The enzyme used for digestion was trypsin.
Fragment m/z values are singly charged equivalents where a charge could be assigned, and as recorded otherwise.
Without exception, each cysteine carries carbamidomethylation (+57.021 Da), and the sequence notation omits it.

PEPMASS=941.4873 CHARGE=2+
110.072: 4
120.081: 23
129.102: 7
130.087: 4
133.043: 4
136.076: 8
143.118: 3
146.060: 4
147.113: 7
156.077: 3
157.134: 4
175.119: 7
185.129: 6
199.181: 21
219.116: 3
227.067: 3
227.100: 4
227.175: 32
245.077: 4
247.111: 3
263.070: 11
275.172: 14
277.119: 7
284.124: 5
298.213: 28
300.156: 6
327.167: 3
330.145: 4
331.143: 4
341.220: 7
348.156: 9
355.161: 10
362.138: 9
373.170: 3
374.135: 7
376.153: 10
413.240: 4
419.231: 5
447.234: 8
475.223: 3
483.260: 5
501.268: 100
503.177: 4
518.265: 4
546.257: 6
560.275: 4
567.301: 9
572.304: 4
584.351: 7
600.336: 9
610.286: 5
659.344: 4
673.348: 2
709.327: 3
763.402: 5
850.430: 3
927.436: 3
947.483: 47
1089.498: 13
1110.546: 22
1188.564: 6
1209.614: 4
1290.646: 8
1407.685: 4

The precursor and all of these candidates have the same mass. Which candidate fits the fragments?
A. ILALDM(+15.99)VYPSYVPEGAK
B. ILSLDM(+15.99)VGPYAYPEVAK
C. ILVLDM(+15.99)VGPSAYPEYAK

Choice A, ILALDM(+15.99)VYPSYVPEGAK.

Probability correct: 0.99
Peak assignments:
147.113 y(1)
275.172 y(3)
501.268 y(5)
600.336 y(6)
763.402 y(7)
850.430 y(8)
947.483 y(9)
1110.546 y(10)
1209.614 y(11)
227.175 b(2)
298.213 b(3)
129.102 y(1)-H2O
130.087 y(1)-NH3
483.260 y(5)-H2O
1407.685 y(13)-CH4SO
199.181 a(2)
157.134 int. LA-CO
185.129 int. LA
219.116 int. M(+15.99)V-CO
247.111 int. M(+15.99)V
263.070 int. DM(+15.99)
284.124 int. PEG
300.156 int. ALD
330.145 int. YPS-H2O
348.156 int. YPS
355.161 int. PEGA
362.138 int. DM(+15.99)V
376.153 int. LDM(+15.99)
413.240 int. LALD
475.223 int. LDM(+15.99)V
136.076 Y immonium